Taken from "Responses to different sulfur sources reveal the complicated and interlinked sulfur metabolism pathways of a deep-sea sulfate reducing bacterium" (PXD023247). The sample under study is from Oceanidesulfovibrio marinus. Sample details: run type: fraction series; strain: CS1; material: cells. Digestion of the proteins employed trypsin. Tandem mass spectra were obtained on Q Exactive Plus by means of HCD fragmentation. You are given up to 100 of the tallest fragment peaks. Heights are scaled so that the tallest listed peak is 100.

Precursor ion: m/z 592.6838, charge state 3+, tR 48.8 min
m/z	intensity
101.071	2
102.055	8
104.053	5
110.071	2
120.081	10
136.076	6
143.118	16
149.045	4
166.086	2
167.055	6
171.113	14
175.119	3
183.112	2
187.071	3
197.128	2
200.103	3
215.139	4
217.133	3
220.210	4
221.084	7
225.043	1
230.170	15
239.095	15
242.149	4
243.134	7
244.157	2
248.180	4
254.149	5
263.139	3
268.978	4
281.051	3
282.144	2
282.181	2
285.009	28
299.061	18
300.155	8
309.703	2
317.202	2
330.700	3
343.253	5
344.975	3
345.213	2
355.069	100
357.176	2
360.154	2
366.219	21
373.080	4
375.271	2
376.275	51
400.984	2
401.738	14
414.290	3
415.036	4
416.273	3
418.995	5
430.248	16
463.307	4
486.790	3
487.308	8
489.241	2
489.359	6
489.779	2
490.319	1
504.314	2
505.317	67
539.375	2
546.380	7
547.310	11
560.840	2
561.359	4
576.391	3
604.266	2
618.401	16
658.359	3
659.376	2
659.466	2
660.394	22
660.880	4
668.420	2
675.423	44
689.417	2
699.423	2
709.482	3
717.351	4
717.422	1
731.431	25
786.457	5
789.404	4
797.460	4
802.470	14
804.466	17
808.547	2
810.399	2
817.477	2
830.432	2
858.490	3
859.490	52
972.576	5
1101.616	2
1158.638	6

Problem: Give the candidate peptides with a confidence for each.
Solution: (+229.16)-SVMLAAGLEGIEK(+229.16), near certain

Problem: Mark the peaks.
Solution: 505.317 y2; 859.490 b7; 376.275 y1; 675.423 y4; 731.431 b5; 660.394 b4; 804.466 y5; 143.118 internal-GL-CO; 618.401 y3; 230.170 cleaved tag; 802.470 b6; 171.113 internal-GL; 547.310 b3; 487.308 y2-H2O; 300.155 internal-GLE; 102.055 imm E; 243.134 internal-LE; 1158.638 b10; 104.053 imm M; 972.576 b8; 786.457 y5-H2O; 242.149 internal-AGL; 215.139 internal-LE-CO; 187.071 internal-EG; 416.273 b2; 200.103 internal-AAG; 357.176 internal-GLEG; 244.157 y2-H2O^2; 309.703 y3^2; 1101.616 b9; 282.144 internal-GLE-H2O; 317.202 b1

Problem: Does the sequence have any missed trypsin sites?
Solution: Missed cleavages: none.

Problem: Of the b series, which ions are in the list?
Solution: b1, b2, b3, b4, b5, b6, b7, b8, b9 and b10.